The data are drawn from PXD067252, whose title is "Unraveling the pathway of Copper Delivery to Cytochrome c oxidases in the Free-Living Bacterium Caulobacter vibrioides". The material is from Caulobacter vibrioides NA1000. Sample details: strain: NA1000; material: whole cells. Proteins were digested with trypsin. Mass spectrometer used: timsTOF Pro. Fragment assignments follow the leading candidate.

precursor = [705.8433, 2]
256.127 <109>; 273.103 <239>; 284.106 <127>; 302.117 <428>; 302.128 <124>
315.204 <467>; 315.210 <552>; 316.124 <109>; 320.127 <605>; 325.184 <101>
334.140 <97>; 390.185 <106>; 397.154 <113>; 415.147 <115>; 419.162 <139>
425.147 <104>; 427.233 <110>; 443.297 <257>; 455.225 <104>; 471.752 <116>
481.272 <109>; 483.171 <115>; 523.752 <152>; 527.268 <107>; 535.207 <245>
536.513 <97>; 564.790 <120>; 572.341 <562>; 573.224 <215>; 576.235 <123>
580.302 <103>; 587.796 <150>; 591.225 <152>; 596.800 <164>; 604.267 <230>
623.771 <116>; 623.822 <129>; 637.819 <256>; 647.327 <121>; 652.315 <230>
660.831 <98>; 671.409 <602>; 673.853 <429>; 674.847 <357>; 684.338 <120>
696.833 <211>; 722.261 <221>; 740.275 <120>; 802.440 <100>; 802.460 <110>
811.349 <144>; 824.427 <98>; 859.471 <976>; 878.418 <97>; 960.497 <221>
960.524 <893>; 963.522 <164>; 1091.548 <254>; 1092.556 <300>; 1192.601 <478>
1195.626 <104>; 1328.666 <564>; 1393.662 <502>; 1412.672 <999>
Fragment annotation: 256.127 = b3-CH4SO, 302.117 = b3-H2O, 315.204 = y3, 320.127 = b3, 334.140 = TMT internal, 443.297 = y4, 471.752 = y9-H2O^2, 572.341 = y5, 587.796 = y11-H2O^2, 591.225 = b6-H2O, 596.800 = y11^2, 623.822 = y12-NH3^2, 671.409 = y6, 696.833 = precursor-H2O^2, 722.261 = b7-H2O, 740.275 = b7, 802.440 = y7, 859.471 = y8, 960.524 = y9, 1091.548 = y10, 1092.556 = y10+i, 1192.601 = y11
Candidates:
- M(ox)ATMTGMVEKPAK	99%
PTMs: oxidation on M1 | Intensity explained: 47% | Bond coverage: 9 of 12 | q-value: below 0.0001 | Protein: UTP--glucose-1-phosphate uridylyltransferase (CCNA_03752, A0A0H3CCD6) | Residues: 191-203 | Taxon: Caulobacter vibrioides | Neutral mass: 1409.672 Da | Stretches of unproven order: M1-A2, P11-K13